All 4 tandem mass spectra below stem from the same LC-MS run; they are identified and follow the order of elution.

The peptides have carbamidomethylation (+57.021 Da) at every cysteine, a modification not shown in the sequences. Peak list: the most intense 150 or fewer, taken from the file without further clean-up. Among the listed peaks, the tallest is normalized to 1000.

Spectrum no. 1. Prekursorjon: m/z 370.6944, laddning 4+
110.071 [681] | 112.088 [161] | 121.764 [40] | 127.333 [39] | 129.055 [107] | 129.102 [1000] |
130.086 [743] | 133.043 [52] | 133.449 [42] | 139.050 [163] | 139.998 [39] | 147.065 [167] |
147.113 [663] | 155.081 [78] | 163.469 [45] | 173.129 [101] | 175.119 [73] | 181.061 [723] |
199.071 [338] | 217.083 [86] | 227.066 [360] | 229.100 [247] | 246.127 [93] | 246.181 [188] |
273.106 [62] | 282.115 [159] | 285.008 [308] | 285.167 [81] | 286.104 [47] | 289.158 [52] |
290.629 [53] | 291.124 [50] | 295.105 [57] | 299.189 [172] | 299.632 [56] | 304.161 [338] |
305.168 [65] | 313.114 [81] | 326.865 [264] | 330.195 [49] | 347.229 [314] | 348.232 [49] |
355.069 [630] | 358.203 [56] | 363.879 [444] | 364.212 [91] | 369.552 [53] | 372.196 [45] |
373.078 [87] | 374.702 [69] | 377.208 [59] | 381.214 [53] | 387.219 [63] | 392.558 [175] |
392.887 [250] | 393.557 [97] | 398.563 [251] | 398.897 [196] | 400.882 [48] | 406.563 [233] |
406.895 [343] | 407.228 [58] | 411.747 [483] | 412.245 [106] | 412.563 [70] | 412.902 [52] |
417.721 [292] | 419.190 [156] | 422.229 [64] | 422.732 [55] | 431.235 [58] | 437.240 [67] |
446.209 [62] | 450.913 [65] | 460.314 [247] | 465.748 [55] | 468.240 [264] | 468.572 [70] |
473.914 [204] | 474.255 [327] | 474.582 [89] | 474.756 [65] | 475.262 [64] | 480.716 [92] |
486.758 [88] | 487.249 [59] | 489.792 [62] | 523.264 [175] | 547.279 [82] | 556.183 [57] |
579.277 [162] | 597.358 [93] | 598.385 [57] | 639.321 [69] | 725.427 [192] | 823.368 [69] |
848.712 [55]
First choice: [Acetyl]-EDSQRPGAHLTVK (confident)
Interpreted peaks:
  147.113 y1
  246.181 y2
  347.229 y3
  460.314 y4
  299.189 y5++
  725.427 y7
  411.747 y8++
  489.792 y9++
  326.865 y9+++
  398.563 y11+++
  129.102 y1-H2O
  130.086 y1-NH3
  372.196 internal SQR
  110.071 H immonium
  112.088 R-NH3 immonium
  348.232 y3 M+1
  398.897 y11+++ M+1
  412.245 y8++ M+1

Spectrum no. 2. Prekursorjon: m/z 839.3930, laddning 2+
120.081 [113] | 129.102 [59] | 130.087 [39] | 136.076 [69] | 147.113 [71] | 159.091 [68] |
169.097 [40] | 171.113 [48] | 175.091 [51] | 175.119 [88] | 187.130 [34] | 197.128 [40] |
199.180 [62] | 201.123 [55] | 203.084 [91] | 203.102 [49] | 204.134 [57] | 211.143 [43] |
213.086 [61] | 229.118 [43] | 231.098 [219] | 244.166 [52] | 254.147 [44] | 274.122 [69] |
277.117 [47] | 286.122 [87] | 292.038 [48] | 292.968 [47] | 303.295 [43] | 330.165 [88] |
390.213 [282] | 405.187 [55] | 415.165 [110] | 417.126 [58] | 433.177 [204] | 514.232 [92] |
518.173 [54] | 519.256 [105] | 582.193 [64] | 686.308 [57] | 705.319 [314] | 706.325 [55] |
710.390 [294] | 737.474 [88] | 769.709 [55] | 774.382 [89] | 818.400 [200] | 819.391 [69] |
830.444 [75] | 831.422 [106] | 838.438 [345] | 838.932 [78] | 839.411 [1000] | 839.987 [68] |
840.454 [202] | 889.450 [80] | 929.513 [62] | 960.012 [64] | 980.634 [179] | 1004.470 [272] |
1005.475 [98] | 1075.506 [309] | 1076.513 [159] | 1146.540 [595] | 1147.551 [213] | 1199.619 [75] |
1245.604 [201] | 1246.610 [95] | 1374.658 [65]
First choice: MATEVAADALGEEWKG (confident)
Taxon: Homo sapiens
Interpreted peaks:
  204.134 y2
  390.213 y3
  519.256 y4
  705.319 y6
  818.400 y7
  889.450 y8
  1004.470 y9
  1075.506 y10
  1146.540 y11
  1245.604 y12
  1374.658 y13
  203.084 b2
  433.177 b4
  286.122 b3-H2O
  415.165 b4-H2O
  514.232 b5-H2O
  175.091 a2
  171.113 internal VA
  201.123 internal EV-CO
  203.102 internal TE-CO
  213.086 internal TE-H2O
  229.118 internal EV
  231.098 internal TE
  330.165 internal TEV
  159.091 W immonium
  706.325 y6 M+1
  1005.475 y9 M+1
  1076.513 y10 M+1
  1147.551 y11 M+1
  1246.610 y12 M+1

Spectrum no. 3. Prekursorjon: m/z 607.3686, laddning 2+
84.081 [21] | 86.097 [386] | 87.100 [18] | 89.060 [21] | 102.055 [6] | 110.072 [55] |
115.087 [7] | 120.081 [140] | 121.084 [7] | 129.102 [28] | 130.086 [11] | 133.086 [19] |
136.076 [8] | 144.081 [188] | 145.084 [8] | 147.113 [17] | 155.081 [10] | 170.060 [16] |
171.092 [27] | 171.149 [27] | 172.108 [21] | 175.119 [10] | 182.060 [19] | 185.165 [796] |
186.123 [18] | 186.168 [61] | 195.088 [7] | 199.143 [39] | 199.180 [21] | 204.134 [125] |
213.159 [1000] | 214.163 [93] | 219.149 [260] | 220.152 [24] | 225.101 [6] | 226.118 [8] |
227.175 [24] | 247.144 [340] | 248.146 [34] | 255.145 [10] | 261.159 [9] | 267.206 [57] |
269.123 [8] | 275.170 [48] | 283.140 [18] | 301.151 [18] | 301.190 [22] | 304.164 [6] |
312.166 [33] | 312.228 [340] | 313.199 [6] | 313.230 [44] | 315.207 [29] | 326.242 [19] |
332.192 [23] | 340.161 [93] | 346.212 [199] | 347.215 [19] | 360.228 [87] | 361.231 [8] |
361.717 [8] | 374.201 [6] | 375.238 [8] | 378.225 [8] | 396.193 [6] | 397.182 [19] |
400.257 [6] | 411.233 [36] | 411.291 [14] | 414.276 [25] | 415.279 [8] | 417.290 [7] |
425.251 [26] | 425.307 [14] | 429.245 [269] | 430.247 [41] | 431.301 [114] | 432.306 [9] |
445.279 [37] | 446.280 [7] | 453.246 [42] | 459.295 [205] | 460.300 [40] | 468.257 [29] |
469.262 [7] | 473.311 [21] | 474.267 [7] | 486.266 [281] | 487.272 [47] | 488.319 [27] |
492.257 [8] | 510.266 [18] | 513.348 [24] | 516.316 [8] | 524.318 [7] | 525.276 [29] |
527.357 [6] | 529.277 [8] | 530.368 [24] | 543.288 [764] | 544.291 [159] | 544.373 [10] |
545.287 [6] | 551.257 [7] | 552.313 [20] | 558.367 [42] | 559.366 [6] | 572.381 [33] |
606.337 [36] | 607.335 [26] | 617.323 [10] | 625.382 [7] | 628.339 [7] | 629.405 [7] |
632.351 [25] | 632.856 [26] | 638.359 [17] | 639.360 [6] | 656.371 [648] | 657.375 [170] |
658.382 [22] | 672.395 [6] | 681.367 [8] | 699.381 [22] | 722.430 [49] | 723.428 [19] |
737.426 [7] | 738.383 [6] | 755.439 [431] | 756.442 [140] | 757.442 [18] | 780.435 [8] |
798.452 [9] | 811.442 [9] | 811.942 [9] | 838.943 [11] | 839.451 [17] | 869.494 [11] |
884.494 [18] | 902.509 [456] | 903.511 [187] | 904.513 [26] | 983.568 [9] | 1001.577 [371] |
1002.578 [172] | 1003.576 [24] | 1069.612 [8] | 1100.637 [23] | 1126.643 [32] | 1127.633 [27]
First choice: LVVFVLGGPGAGK (confident)
Taxon: Homo sapiens
Interpreted peaks:
  147.113 y1
  204.134 y2
  275.170 y3
  332.192 y4
  429.245 y5
  486.266 y6
  543.288 y7
  656.371 y8
  755.439 y9
  378.225 y9++
  902.509 y10
  1001.577 y11
  1100.637 y12
  213.159 b2
  312.228 b3
  459.295 b4
  558.367 b5
  129.102 y1-H2O
  130.086 y1-NH3
  186.123 y2-H2O
  185.165 a2
  431.301 a4
  530.368 a5
  155.081 internal GP
  171.149 internal VV-CO
  199.143 internal VV
  219.149 internal VF-CO
  226.118 internal PGA
  247.144 internal VF
  269.123 internal GGPG
  283.140 internal GPGA
  346.212 internal VVF
  360.228 internal FVL
  445.279 internal VVFV
  84.081 K-NH3 immonium
  86.097 L/I immonium
  120.081 F immonium
  87.100 L/I immonium M+1
  121.084 F immonium M+1
  186.168 a2 M+1
  214.163 b2 M+1
  220.152 internal VF-CO M+1
  248.146 internal VF M+1
  313.230 b3 M+1
  347.215 internal VVF M+1
  361.231 internal FVL M+1
  430.247 y5 M+1
  432.306 a4 M+1
  446.280 internal VVFV M+1
  460.300 b4 M+1
  487.272 y6 M+1
  544.291 y7 M+1
  559.366 b5 M+1
  657.375 y8 M+1
  658.382 y8 M+2
  756.442 y9 M+1
  757.442 y9 M+2
  903.511 y10 M+1
  904.513 y10 M+2
  1002.578 y11 M+1
  1003.576 y11 M+2

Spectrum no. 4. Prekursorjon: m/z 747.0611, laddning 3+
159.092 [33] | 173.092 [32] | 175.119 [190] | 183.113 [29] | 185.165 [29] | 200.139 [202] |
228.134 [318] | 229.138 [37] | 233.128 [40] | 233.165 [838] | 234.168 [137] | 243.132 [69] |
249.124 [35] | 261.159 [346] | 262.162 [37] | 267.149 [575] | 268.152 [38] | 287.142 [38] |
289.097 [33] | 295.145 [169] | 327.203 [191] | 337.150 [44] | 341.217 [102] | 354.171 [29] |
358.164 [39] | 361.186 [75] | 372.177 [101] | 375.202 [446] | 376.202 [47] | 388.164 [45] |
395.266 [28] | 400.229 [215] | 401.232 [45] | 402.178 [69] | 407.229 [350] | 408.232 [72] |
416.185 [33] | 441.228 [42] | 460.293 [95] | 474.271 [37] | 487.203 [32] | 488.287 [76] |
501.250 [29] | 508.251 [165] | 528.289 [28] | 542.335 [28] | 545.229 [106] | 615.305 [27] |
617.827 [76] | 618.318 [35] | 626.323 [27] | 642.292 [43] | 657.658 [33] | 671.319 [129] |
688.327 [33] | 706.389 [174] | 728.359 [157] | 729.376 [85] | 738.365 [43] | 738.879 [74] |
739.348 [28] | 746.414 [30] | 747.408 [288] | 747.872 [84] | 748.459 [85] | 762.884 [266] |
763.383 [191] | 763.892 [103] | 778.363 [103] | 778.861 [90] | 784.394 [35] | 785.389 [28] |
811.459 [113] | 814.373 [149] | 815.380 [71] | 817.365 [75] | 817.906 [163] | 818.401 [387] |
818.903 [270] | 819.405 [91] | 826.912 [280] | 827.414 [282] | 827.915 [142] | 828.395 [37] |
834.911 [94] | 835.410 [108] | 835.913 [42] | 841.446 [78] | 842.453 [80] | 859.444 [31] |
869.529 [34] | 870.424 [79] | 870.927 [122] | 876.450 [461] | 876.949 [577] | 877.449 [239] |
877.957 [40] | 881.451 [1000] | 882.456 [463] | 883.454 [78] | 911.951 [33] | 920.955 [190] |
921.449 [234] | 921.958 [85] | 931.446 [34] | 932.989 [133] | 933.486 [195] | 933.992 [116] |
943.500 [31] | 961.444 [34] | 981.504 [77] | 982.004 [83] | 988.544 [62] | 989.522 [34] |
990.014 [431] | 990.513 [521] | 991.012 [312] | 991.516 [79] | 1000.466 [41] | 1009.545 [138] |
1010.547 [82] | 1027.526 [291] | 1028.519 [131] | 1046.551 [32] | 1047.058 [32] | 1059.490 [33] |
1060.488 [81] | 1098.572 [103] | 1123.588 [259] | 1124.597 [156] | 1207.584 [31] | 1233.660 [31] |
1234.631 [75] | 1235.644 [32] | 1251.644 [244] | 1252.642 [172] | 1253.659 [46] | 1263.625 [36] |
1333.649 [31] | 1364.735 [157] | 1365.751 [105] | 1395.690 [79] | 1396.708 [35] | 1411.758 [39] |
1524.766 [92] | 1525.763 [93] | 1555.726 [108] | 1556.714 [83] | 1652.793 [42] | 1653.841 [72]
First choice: FLNLVQCIQNKPLYFADR (confident)
Taxon: Homo sapiens
Interpreted peaks:
  175.119 y1
  361.186 y3
  508.251 y4
  671.319 y5
  784.394 y6
  881.451 y7
  441.228 y7++
  1009.545 y8
  1123.588 y9
  1251.644 y10
  626.323 y10++
  1364.735 y11
  1524.766 y12
  762.884 y12++
  826.912 y13++
  876.450 y14++
  932.989 y15++
  990.014 y16++
  1046.551 y17++
  261.159 b2
  375.202 b3
  488.287 b4
  1234.631 y10-NH3
  817.906 y13-H2O++
  818.401 y13-NH3++
  981.504 y16-NH3++
  1098.572 b9-H2O
  233.165 a2
  460.293 a4
  200.139 internal LN-CO
  228.134 internal LN
  289.097 internal QC
  327.203 internal NLV
  341.217 internal LNL
  388.164 internal VQC
  402.178 internal QCI
  501.250 internal LVQC
  229.138 internal LN M+1
  234.168 a2 M+1
  262.162 b2 M+1
  763.383 y12++ M+1
  763.892 y12++ M+2
  818.903 y13-NH3++ M+1
  819.405 y13-NH3++ M+2
  827.414 y13++ M+1
  827.915 y13++ M+2
  876.949 y14++ M+1
  877.449 y14++ M+2
  877.957 y14++ M+3
  882.456 y7 M+1
  883.454 y7 M+2
  933.486 y15++ M+1
  933.992 y15++ M+2
  982.004 y16-NH3++ M+1
  990.513 y16++ M+1
  991.012 y16++ M+2
  991.516 y16++ M+3
  1010.547 y8 M+1
  1047.058 y17++ M+1
  1124.597 y9 M+1
  1235.644 y10-NH3 M+1
  1252.642 y10 M+1
  1525.763 y12 M+1

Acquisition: Sample from Homo sapiens. Deep proteome profiling of two hepatocellular carcinoma cell lines, Hep3B and MHCC97H, for the Chinese Human Proteome Project covering chromosomes 1, 8 and 20. Each cell line lysate was digested and separated into 24 fractions, and each was analysed in two technical replicates. Recorded for this sample: run type: fraction series; strain: MHCC97H; material: cells; health: hepatocellular carcinoma; method: Q Exactive, data-dependent LC-MS/MS; fraction: fraction 22. Fragmentation used: HCD.